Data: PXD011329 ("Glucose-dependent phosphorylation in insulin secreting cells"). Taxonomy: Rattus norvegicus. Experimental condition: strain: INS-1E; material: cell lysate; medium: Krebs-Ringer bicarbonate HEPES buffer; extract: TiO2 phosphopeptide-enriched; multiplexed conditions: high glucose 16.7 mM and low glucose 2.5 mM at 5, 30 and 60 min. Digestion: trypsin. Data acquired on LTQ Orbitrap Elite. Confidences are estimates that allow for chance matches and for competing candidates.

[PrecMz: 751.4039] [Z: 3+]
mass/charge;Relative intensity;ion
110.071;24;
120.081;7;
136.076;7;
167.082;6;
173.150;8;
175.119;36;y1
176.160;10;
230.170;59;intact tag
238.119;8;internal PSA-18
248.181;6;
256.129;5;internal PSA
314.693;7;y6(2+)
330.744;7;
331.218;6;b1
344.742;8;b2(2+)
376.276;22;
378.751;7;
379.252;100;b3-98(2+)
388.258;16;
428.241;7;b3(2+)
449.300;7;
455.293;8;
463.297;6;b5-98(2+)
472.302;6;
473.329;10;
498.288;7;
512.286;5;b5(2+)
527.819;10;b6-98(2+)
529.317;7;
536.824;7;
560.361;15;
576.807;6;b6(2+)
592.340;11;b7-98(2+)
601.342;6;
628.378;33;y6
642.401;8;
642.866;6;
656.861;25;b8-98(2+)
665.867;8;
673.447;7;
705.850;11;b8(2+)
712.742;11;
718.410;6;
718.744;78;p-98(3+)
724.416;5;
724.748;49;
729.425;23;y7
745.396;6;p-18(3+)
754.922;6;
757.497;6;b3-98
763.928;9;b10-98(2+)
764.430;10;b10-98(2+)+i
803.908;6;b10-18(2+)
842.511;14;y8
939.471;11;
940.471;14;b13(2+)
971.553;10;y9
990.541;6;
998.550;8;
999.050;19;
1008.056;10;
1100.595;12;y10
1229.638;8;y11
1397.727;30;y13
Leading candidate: [TMT6plex]-TK[TMT6plex]S[Phospho]PAEEEITPSAVVR, probability 99%
Elemental formula: C89[13C]8H165N22[15N]2O34P
Mass error: +1.4 ppm
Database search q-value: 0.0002
Source protein: Pleckstrin homology domain containing A6 (Plekha6, A0A8I6AI30)
Measured neutral mass: 2251.190 Da
Residues the ladder does not order: P4-A5, P11-A13